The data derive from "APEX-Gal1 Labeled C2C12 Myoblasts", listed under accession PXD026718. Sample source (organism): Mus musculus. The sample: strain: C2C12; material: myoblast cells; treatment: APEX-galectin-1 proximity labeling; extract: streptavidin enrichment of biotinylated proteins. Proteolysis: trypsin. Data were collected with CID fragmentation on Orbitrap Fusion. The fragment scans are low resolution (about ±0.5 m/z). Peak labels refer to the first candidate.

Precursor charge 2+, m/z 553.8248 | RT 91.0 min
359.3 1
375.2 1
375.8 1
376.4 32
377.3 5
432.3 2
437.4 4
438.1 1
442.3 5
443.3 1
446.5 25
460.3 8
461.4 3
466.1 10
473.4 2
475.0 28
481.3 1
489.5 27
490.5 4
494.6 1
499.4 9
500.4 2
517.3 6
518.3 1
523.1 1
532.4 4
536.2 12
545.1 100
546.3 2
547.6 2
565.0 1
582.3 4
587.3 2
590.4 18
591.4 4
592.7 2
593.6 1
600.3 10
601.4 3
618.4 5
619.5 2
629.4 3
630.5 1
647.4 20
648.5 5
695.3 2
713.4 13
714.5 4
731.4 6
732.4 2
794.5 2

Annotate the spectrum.
376.4	y1 +K(tmt)
489.5	y2 +L
647.4	y4 +SA
446.5	y6++ +PF
460.3	b4
618.4	b6 +SA
731.4	b7 +L
629.4	y4-H2O
442.3	b4-H2O
600.3	b6-H2O
713.4	b7-H2O
432.3	a4
590.4	a6
545.1	precursor-H2O++
377.3	y1 M+1
461.4	b4 M+1
490.5	y2 M+1
619.5	b6 M+1
648.5	y4 M+1
732.4	b7 M+1

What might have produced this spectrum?
SQPFSALK(tmt), 99%

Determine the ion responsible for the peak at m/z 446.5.
The ion y6++ accounts for m/z 446.5: the last 6 residues (PFSALK), charge 2+.

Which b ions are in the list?
b4, b6 and b7.